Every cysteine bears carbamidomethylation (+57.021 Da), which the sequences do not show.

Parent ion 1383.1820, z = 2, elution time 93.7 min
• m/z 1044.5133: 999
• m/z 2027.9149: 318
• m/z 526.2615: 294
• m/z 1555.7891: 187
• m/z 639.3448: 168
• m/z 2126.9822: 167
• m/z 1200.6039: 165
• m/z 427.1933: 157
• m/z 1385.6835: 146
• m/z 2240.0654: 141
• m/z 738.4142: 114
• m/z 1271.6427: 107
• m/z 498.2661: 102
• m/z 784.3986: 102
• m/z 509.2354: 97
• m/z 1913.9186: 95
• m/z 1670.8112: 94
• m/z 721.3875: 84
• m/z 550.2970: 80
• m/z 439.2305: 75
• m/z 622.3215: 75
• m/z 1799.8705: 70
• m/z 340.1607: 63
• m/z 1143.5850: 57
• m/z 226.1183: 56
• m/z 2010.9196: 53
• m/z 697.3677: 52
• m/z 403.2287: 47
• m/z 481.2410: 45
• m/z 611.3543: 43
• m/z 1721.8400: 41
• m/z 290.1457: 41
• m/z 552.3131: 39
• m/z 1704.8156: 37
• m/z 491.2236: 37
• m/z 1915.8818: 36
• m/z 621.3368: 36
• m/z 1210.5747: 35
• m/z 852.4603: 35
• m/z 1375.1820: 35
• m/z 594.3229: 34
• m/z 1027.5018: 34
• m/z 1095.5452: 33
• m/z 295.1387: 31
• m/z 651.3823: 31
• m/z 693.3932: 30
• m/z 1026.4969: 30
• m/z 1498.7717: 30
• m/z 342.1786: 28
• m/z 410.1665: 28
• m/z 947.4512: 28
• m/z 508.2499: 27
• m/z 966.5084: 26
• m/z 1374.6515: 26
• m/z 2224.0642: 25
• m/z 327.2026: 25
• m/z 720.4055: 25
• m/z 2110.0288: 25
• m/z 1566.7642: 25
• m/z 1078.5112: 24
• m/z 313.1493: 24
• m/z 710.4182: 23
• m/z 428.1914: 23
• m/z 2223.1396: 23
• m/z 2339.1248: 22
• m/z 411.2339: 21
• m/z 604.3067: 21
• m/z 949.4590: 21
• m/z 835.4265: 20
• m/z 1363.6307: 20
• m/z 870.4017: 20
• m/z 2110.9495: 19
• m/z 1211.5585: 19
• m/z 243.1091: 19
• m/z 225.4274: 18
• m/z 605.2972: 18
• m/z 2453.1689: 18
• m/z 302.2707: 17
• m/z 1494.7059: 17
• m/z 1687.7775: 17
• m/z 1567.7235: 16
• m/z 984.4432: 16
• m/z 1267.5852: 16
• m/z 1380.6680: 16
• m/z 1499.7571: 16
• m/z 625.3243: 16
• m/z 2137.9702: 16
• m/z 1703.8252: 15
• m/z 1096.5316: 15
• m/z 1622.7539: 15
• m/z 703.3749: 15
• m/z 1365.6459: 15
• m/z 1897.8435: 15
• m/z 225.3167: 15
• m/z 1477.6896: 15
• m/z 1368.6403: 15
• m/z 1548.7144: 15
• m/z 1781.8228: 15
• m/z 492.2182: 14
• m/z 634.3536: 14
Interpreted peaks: y2 +DR 290.1457, y3 +L 403.2287, y4 +F 550.2970, y5 +F 697.3677, y6 +S 784.3986, y7 +Y 947.4512, y8 +P 1044.5133, y9 +V 1143.5850, y10 +G 1200.6039, y11 +A 1271.6427, y12 +N 1385.6835, y13 +L 1498.7717, y14 +G 1555.7891, y15 +D 1670.8112, y16 +E 1799.8705, y17 +N 1913.9186, y18 +N 2027.9149, y19 +V 2126.9822, y20 +L 2240.0654, y21 +V 2339.1248, y22 +N 2453.1689, b3 +SPQ 313.1493, b4 +N 427.1933, b5 +V 526.2615, b6 +L 639.3448, b7 +V 738.4142, b8 +N 852.4603, b9 +N 966.5084, b10 +E 1095.5452, b11 +D 1210.5747, b12 +G 1267.5852, b13 +L 1380.6680, b14 +N 1494.7059, b16 +AG 1622.7539, b17 +V 1721.8400, y8-H2O 1026.4969, y8-NH3 1027.5018, y12-NH3 1368.6403, y16-H2O 1781.8228, y18-NH3 2010.9196, b3-H2O 295.1387, b4-NH3 410.1665, b5-H2O 508.2499, b5-NH3 509.2354, b6-H2O 621.3368, b6-NH3 622.3215, b7-H2O 720.4055, b7-NH3 721.3875, b8-NH3 835.4265, b9-NH3 949.4590, b10-NH3 1078.5112, b13-NH3 1363.6307, b14-NH3 1477.6896, b15-NH3 1548.7144, b17-H2O 1703.8252, b17-NH3 1704.8156, a5 498.2661, a6 611.3543, a7 710.4182, prec-NH3++ 1374.6515, int(PQ) 226.1183, int(QN) 243.1091, int(NVL) 327.2026, int(PQN) 340.1607, int(QNV) 342.1786, int(PQNV) 439.2305, int(PQNVL) 552.3131, int(PQNVLV) 651.3823
ID: SPQNVLVNNEDGLNAGVPYSFFLDR
Confidence in the match: confident, 99%
Elemental formula: C123H185N33O40; Backbone bonds with an ion: 21 of 24; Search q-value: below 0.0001; From protein: Inositol 2-dehydrogenase (Esi_0249_0030, D7FTB5); Protein's organism: Ectocarpus siliculosus; Measured neutral mass: 2764.349 Da

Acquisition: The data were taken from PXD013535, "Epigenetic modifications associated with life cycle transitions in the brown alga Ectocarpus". Sampled organism(s): Ectocarpus siliculosus. Sample conditions: strain: Ec32; material: histones from isolated nuclei; extract: acid-extracted histones, SDS-PAGE gel band, protease digest. Cleavage enzyme: trypsin. Instrument: Q Exactive HF-X, HCD.